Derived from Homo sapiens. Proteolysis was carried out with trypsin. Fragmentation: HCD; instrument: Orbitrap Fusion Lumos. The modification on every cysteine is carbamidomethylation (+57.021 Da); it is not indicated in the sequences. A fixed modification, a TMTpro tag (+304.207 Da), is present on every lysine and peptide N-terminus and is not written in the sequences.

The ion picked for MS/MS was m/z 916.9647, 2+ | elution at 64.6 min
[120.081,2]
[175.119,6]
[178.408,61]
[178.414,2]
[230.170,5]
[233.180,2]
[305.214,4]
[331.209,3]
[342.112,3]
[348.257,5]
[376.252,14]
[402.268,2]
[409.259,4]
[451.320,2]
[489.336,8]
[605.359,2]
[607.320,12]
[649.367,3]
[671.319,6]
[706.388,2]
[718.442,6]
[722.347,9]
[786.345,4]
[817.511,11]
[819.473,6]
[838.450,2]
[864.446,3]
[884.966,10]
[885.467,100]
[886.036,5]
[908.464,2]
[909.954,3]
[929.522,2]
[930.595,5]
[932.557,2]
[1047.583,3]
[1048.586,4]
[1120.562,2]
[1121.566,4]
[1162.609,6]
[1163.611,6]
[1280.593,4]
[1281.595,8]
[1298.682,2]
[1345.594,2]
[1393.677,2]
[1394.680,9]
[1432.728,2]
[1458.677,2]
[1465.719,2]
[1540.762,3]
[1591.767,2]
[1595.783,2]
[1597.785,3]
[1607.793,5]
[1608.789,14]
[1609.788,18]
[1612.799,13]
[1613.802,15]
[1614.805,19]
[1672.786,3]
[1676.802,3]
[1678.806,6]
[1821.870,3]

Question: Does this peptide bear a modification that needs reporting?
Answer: Yes, it bears oxidation on M11.

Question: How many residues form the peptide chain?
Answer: 13 residues.

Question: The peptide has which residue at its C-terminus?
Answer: That is arginine (R).

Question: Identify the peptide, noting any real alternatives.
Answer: AICGLIDDYSM[+15.9949]VR (0.99)

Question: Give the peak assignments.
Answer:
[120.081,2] [n/a]
[175.119,6] [y1]
[178.408,61] [n/a]
[178.414,2] [n/a]
[230.170,5] [n/a]
[233.180,2] [n/a]
[305.214,4] [tag ion]
[331.209,3] [n/a]
[342.112,3] [n/a]
[348.257,5] [a1]
[376.252,14] [b1]
[402.268,2] [n/a]
[409.259,4] [n/a]
[451.320,2] [n/a]
[489.336,8] [b2]
[605.359,2] [n/a]
[607.320,12] [y5-CH4SO]
[649.367,3] [b3]
[671.319,6] [y5]
[706.388,2] [b4]
[718.442,6] [n/a]
[722.347,9] [y6-CH4SO]
[786.345,4] [y6]
[817.511,11] [n/a]
[819.473,6] [b5]
[838.450,2] [n/a]
[864.446,3] [n/a]
[884.966,10] [precursor-CH4SO 2+]
[885.467,100] [n/a]
[886.036,5] [n/a]
[908.464,2] [n/a]
[909.954,3] [n/a]
[929.522,2] [n/a]
[930.595,5] [n/a]
[932.557,2] [b6]
[1047.583,3] [b7]
[1048.586,4] [b7 iso1]
[1120.562,2] [y10-CH4SO]
[1121.566,4] [n/a]
[1162.609,6] [b8]
[1163.611,6] [b8 iso1]
[1280.593,4] [y11-CH4SO]
[1281.595,8] [n/a]
[1298.682,2] [n/a]
[1345.594,2] [n/a]
[1393.677,2] [y12-CH4SO]
[1394.680,9] [n/a]
[1432.728,2] [n/a]
[1458.677,2] [n/a]
[1465.719,2] [n/a]
[1540.762,3] [n/a]
[1591.767,2] [n/a]
[1595.783,2] [n/a]
[1597.785,3] [n/a]
[1607.793,5] [n/a]
[1608.789,14] [n/a]
[1609.788,18] [n/a]
[1612.799,13] [n/a]
[1613.802,15] [n/a]
[1614.805,19] [n/a]
[1672.786,3] [n/a]
[1676.802,3] [n/a]
[1678.806,6] [n/a]
[1821.870,3] [n/a]

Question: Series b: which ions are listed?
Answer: b1, b2, b3, b4, b5, b6, b7 and b8.

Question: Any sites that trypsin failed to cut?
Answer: It has none.

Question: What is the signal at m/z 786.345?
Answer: The annotation at m/z 786.345 is y6, which stands for the last 6 residues (DYSMVR), charge 1+.